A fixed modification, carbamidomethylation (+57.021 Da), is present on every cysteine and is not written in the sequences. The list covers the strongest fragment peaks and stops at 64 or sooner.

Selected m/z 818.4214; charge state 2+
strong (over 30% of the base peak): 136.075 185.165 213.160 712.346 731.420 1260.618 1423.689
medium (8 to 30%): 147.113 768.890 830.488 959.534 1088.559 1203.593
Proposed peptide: VLYGDEEVPRSPFK - 99%
PTMs: none
Molecular formula: C75H114N18O23
Theoretical neutral mass: 1634.8304 Da
Error: -1.3 ppm
Share of listed intensity explained: 100%
Bonds covered: 9 of 13
Protein match: Filamin-A (FLNA, P21333)
Residues: 1523-1536
Organism: Homo sapiens
Measured neutral mass: 1634.828 Da
Residues the ladder does not order: P9-F13
Ions assigned:
- 147.113: y1
- 731.420: y6
- 830.488: y7
- 959.534: y8
- 1088.559: y9
- 1203.593: y10
- 1260.618: y11
- 1423.689: y12
- 712.346: y12^2
- 768.890: y13^2
- 213.160: b2
- 185.165: a2
- 136.075: imm(Y)

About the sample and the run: The sample analysed here came from Homo sapiens. Fragmented by HCD.